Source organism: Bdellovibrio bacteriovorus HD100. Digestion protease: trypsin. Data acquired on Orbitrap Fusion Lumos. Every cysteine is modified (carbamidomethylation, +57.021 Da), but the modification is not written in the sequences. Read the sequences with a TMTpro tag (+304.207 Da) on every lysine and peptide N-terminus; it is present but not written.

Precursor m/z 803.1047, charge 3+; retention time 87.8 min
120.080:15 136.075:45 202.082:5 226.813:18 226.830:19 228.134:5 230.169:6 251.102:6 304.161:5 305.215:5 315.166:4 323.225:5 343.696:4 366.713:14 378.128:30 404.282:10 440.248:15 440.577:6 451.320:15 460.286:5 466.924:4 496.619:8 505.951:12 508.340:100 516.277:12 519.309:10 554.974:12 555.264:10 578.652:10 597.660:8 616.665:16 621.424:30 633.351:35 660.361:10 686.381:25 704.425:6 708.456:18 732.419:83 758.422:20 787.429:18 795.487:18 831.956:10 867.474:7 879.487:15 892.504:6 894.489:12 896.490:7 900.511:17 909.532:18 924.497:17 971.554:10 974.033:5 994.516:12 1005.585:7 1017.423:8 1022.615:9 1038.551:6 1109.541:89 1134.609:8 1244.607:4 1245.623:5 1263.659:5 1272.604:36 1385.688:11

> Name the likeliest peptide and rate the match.
VDNVFDDYILNSSIGK
Probability: 0.99

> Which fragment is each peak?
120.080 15 immonium F
136.075 45 immonium Y
202.082 5 NS internal
226.813 18 ?
226.830 19 ?
228.134 5 LN internal
230.169 6 ?
251.102 6 ?
304.161 5 ?
305.215 5 tag ion
315.166 4 LNS internal
323.225 5 ?
343.696 4 ?
366.713 14 ?
378.128 30 FDD internal
404.282 10 b1
440.248 15 ?
440.577 6 ?
451.320 15 y1
460.286 5 ?
466.924 4 ?
496.619 8 ?
505.951 12 ?
508.340 100 y2
516.277 12 ?
519.309 10 b2
554.974 12 ?
555.264 10 ?
578.652 10 ?
597.660 8 ?
616.665 16 ?
621.424 30 y3
633.351 35 b3
660.361 10 ?
686.381 25 ?
704.425 6 a4
708.456 18 y4
732.419 83 b4
758.422 20 ?
787.429 18 ?
795.487 18 y5
831.956 10 ?
867.474 7 ?
879.487 15 b5
892.504 6 y6-NH3
894.489 12 ?
896.490 7 ?
900.511 17 ?
909.532 18 y6
924.497 17 ?
971.554 10 ?
974.033 5 ?
994.516 12 b6
1005.585 7 y7-NH3
1017.423 8 ?
1022.615 9 y7
1038.551 6 ?
1109.541 89 b7
1134.609 8 ?
1244.607 4 a8
1245.623 5 ?
1263.659 5 ?
1272.604 36 b8
1385.688 11 b9

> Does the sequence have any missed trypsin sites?
No site was missed.

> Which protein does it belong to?
tRNA 2-selenouridine synthase (selU, Q6MK43), residues 255 to 270.